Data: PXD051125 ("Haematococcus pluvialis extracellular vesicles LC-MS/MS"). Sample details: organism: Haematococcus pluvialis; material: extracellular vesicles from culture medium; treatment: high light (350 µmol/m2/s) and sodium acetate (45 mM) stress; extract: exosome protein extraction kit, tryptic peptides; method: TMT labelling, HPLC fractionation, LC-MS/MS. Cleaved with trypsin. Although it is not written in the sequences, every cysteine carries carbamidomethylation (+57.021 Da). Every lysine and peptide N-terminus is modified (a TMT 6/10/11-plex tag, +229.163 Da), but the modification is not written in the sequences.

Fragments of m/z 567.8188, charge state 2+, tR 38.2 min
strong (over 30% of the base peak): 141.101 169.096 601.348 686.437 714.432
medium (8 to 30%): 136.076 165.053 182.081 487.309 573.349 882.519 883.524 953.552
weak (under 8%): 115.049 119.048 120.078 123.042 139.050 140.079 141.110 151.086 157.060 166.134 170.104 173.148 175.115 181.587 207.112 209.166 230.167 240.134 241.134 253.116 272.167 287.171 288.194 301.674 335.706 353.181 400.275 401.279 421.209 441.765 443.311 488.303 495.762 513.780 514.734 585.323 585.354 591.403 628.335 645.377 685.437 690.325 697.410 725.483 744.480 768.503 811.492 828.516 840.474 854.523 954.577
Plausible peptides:
1. GLSNIPAAY [confident, 99%]
Monoisotopic mass: 1133.6284 Da; Precursor error: -4.7 ppm; Matched intensity: 80%; Bond coverage: 7 of 8; From protein: Sodium/calcium exchanger membrane region domain-containing protein (HaLaN_19241, A0A699ZIR2); Position in protein: 274-282; Measured neutral mass: 1133.623 Da; Termini: one end was not made by the enzyme; Stretches of unproven order: G1-L2
Assigned peaks:
601.35	b4
714.43	b5
169.10	internal PA
141.10	internal PA-CO
686.44	a5
182.08	y1
136.08	immonium Y
487.31	b3
883.52	b7 M+1
882.52	b7
953.55	b8
421.21	y4
240.13	internal PAA
253.12	y2
400.28	b2
697.41	b5-NH3
854.52	a7
811.49	b6